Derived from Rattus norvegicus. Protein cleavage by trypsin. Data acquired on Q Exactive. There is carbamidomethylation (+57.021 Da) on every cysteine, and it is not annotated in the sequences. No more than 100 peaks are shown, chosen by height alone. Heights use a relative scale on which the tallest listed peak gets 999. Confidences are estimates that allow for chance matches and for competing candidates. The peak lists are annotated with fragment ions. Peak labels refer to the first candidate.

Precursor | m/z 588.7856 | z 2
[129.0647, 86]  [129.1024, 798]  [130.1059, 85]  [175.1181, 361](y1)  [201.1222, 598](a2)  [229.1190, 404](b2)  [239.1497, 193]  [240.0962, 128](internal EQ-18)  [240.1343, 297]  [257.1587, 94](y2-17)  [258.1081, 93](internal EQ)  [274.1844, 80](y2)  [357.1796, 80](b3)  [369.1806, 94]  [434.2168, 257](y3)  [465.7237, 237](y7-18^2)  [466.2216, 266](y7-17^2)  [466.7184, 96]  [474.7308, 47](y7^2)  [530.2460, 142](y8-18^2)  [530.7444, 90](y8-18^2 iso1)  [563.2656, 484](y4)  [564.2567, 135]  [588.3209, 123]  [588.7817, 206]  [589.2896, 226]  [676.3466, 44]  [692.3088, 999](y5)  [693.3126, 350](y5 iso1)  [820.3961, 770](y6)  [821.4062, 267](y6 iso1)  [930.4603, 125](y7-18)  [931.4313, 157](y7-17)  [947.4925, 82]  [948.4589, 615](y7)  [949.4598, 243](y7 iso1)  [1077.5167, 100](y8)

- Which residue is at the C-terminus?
  Arginine, R.

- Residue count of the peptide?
  Residue count: 9.

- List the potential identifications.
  {"VEQKEECVR": "99%"}

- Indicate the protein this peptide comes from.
  Transferrin receptor protein 1 (Tfrc, Q99376), residues 92 to 100.

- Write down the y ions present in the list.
  y1, y2, y3, y4, y5, y6, y7 and y8.

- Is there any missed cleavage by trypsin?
  Missed cleavages: 1; C-terminal to K4.